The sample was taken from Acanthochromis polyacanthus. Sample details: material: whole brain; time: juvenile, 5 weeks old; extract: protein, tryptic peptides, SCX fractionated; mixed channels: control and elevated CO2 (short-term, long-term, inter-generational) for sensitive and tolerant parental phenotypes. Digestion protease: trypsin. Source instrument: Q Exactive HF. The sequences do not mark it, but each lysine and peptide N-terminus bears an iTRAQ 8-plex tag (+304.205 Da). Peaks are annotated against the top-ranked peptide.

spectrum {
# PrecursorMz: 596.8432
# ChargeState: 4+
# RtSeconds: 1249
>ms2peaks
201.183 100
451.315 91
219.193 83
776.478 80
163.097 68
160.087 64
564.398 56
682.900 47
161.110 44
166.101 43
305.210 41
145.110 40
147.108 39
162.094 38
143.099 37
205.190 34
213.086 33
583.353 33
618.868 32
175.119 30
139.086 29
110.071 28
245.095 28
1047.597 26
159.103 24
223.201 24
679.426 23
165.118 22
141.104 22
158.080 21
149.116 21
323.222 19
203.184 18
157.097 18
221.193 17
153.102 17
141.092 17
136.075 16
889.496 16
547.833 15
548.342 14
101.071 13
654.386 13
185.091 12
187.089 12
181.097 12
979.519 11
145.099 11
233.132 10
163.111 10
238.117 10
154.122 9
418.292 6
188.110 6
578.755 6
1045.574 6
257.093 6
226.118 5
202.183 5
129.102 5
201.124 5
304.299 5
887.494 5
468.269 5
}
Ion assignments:
mz,ion
226.118,int(AGP)
305.210,tag ion
451.315,y1
547.833,b8++
548.342,b2
564.398,y2
583.353,b9++
618.868,b10++
654.386,b11++
679.426,y3
682.900,b12++
776.478,y4
Peptide candidates:
* SRPPAPLAAAAGPM[Oxidation]PDLK 99%
Modifications: oxidation on M14
Calculated monoisotopic mass: 2383.3507 Da
Mass error: -2.9 ppm
Intensity explained: 27%
Cleavages seen: 10 of 17
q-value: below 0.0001